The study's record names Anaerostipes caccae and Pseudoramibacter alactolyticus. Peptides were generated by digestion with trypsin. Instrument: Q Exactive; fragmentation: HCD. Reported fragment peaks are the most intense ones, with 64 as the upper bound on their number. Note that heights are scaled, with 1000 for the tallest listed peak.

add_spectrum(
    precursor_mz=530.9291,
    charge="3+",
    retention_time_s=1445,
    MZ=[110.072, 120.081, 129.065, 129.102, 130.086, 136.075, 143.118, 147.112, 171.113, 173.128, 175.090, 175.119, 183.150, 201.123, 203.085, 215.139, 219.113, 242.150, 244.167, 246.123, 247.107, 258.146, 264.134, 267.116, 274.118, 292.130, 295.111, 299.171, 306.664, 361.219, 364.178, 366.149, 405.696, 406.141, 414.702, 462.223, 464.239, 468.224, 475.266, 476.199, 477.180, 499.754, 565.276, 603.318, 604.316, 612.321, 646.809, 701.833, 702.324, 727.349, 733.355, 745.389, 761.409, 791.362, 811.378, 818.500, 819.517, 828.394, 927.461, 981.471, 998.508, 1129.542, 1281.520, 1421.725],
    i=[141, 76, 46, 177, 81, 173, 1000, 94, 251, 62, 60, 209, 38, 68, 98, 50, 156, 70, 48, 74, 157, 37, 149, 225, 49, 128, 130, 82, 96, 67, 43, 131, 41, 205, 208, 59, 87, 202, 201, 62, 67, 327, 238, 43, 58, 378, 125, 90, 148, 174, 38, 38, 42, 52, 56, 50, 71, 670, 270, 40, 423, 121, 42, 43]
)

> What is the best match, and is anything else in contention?
GIQYMAVTDHNSVR
Chance of being right: 99%

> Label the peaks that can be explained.
175.119 is y(1), 361.219 is y(3), 475.266 is y(4), 612.321 is y(5), 306.664 is y(5)^2+, 727.349 is y(6), 364.178 is y(6)^2+, 828.394 is y(7), 414.702 is y(7)^2+, 927.461 is y(8), 464.239 is y(8)^2+, 998.508 is y(9), 499.754 is y(9)^2+, 1129.542 is y(10), 565.276 is y(10)^2+, 646.809 is y(11)^2+, 171.113 is b(2), 299.171 is b(3), 811.378 is y(7)-NH3, 405.696 is y(7)-H2O^2+, 981.471 is y(9)-NH3, 701.833 is y(12)-H2O^2+, 702.324 is y(12)-NH3^2+, 143.118 is a(2), 173.128 is VT-CO internal, 175.090 is MA-CO internal, 201.123 is VT internal, 203.085 is MA internal, 242.150 is IQ internal, 264.134 is QY-CO internal, 267.116 is YM-CO internal, 292.130 is QY internal, 295.111 is YM internal, 366.149 is YMA internal, 110.072 is imm. H, 136.075 is imm. Y

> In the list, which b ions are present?
b2 and b3.

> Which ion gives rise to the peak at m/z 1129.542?
Peak m/z 1129.542 -> y(10): the last 10 residues (MAVTDHNSVR), charge 1+.